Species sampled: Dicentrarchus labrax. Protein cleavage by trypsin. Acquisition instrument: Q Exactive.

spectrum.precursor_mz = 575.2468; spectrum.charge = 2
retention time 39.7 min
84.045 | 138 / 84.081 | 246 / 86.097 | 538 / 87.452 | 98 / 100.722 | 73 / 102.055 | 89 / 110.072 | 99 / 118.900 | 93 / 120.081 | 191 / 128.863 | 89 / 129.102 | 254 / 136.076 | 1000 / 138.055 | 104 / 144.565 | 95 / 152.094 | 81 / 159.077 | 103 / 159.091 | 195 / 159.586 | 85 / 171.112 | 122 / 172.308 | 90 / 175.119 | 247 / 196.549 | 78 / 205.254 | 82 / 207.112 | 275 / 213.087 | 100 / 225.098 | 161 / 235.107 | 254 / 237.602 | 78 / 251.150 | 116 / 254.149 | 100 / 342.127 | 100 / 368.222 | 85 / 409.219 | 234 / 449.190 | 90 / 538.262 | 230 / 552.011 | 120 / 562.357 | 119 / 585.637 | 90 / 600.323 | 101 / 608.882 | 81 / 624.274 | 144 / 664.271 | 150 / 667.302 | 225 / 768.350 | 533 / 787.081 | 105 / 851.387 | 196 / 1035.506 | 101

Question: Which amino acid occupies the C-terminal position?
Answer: Residue: arginine (R).

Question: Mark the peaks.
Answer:
| m/z | ion |
|---|---|
| 175.119 | y1 +R |
| 409.219 | y3 +FS |
| 538.262 | y4 +E |
| 667.302 | y5 +E |
| 768.350 | y6 +T |
| 235.107 | b2 +YA |
| 851.387 | y7-64 |
| 449.190 | y7-18^2+ |
| 207.112 | a2 |
| 84.045 | E-18 immonium |
| 102.055 | E immonium |
| 120.081 | F immonium |
| 136.076 | Y immonium |

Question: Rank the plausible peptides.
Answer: YAM(+15.99)TEEFSR
Chance of being right: 99%

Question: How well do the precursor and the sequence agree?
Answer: Calculated m/z 575.2477 implies an error of -1.5 ppm.

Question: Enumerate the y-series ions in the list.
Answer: y1, y3, y4, y5 and y6.

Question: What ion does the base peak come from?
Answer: Ion: Y immonium. m/z: 136.076. Corresponds to the immonium ion of tyrosine.